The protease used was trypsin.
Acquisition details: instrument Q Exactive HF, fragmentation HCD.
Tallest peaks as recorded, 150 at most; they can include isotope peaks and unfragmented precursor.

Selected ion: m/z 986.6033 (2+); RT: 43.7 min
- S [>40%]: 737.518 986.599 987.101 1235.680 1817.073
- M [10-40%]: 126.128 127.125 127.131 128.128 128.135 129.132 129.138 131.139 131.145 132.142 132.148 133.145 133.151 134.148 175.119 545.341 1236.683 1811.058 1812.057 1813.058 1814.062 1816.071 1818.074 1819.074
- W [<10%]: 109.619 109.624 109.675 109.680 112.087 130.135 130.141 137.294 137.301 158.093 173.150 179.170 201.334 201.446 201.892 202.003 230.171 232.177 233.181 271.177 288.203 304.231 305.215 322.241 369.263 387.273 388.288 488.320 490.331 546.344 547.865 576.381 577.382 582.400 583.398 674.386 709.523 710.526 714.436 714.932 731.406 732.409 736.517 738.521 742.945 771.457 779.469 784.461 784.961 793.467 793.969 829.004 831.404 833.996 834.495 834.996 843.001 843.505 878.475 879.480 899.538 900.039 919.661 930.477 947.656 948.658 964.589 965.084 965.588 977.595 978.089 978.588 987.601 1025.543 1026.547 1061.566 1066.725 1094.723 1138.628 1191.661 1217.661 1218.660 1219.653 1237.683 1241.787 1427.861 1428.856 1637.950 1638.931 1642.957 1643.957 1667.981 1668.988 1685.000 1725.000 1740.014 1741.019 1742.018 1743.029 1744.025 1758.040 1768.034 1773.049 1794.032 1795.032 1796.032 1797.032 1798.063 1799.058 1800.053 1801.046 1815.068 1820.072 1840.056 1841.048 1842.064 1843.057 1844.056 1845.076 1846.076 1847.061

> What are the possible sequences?
#1 [+304.2071]-K[+304.2071]PLFFGEGTVLR [99%]

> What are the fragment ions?
175.119 [y_1]; 288.203 [y_2]; 387.273 [y_3]; 488.320 [y_4]; 545.341 [y_5]; 674.386 [y_6]; 731.406 [y_7]; 878.475 [y_8]; 1025.543 [y_9]; 1138.628 [y_10]; 1235.680 [y_11]; 737.518 [b_1]; 947.656 [b_3]; 1094.723 [b_4]; 1241.787 [b_5]; 1427.861 [b_7]; 714.436 [b_7^2]; 742.945 [b_8^2]; 793.467 [b_9^2]; 1685.000 [b_10]; 843.001 [b_10^2]; 899.538 [b_11^2]; 158.093 [y_1-17]; 271.177 [y_2-17]; 369.263 [y_3-18]; 1217.661 [y_11-18]; 1218.660 [y_11-17]; 784.461 [b_9-18^2]; 1667.981 [b_10-17]; 833.996 [b_10-18^2]; 834.495 [b_10-17^2]; 709.523 [a_1]; 919.661 [a_3]; 1066.725 [a_4]; 977.595 [prec-18^2]; 978.089 [prec-17^2]; 986.599 [prec^2]; 112.087 [imm(R-17)]; 305.215 [cleaved tag]; 126.128 [tag reporter]; 127.125 [tag reporter]; 127.131 [tag reporter]; 128.128 [tag reporter]; 128.135 [tag reporter]; 129.132 [tag reporter]; 129.138 [tag reporter]; 130.135 [tag reporter]; 130.141 [tag reporter]; 131.139 [tag reporter]; 131.145 [tag reporter]; 132.142 [tag reporter]; 132.148 [tag reporter]; 133.145 [tag reporter]; 133.151 [tag reporter]; 134.148 [tag reporter]; 546.344 [y_5 iso1]; 710.526 [a_1 iso1]; 714.932 [b_7^2 iso1]; 732.409 [y_7 iso1]; 738.521 [b_1 iso1]; 784.961 [b_9-18^2 iso1]; 793.969 [b_9^2 iso1]; 834.996 [b_10-17^2 iso1]; 843.505 [b_10^2 iso1]; 879.480 [y_8 iso1]; 900.039 [b_11^2 iso1]; 948.658 [b_3 iso1]; 978.588 [prec-17^2 iso1]; 987.101 [prec^2 iso1]; 987.601 [prec^2 iso2]; 1026.547 [y_9 iso1]; 1236.683 [y_11 iso1]; 1237.683 [y_11 iso2]; 1428.856 [b_7 iso1]; 1668.988 [b_10-17 iso1]

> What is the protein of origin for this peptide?
Cytosolic purine 5'-nucleotidase (NT5C2, P49902), residues 292 to 303.

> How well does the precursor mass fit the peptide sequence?
Theoretical m/z 986.5974; mass error +6.0 ppm.

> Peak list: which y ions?
y1, y2, y3, y4, y5, y6, y7, y8, y9, y10 and y11.

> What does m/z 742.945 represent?
The peak at m/z 742.945 belongs to b_8^2, i.e. the first 8 residues (KPLFFGEG), charge 2+.